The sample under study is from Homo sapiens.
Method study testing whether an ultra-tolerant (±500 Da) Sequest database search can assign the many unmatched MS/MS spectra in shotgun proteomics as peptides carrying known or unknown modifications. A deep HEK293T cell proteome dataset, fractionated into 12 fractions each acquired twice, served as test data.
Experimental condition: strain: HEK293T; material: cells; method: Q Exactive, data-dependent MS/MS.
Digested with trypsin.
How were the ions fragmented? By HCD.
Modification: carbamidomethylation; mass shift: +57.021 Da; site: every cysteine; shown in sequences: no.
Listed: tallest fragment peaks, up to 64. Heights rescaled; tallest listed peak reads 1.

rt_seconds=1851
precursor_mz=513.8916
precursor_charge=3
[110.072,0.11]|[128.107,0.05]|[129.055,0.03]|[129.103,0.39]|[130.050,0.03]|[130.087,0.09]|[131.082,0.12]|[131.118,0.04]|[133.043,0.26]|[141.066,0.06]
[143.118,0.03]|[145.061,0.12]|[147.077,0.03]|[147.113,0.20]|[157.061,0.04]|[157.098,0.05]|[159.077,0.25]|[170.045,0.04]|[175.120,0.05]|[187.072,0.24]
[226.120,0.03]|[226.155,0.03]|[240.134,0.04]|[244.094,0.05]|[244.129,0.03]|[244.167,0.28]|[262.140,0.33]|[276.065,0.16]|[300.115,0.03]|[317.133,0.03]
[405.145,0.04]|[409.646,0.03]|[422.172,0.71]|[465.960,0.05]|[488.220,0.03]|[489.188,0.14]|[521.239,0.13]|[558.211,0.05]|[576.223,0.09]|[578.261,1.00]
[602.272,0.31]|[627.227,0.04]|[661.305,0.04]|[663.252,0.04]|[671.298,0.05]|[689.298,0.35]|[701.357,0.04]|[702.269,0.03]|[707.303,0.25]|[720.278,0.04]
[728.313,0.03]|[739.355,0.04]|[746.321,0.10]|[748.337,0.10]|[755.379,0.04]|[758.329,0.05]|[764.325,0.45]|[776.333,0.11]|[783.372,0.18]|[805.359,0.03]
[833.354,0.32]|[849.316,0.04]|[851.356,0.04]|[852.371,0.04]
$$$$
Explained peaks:
- 147.113: y1
- 262.140: y2
- 422.172: y3
- 521.239: y4
- 578.261: y5
- 707.303: y6
- 764.325: y7
- 851.356: y8
- 244.129: b4++
- 602.272: b5
- 689.298: b6
- 776.333: b7
- 833.354: b8
- 129.103: y1-H2O
- 130.087: y1-NH3
- 405.145: y3-NH3
- 746.321: y7-H2O
- 671.298: b6-H2O
- 758.329: b7-H2O
- 661.305: a6
- 748.337: a7
- 805.359: a8
- 145.061: internal-SG
- 157.098: internal-GV
- 159.077: internal-GE-CO
- 187.072: internal-GE
- 244.094: internal-GEG
- 276.065: internal-CD
- 489.188: internal-CRGD
- 133.043: Imm-C(cam)
Likeliest peptide: LCRGDSSGEGVCDK (confident, 99%)
PTMs: only the fixed ones; Monoisotopic mass: 1538.6453 Da; Protein match: Melanotransferrin (MELTF, P08582); Position in protein: 188-201; Measured neutral mass: 1538.653 Da; Residues whose order the peaks leave open: L1-G4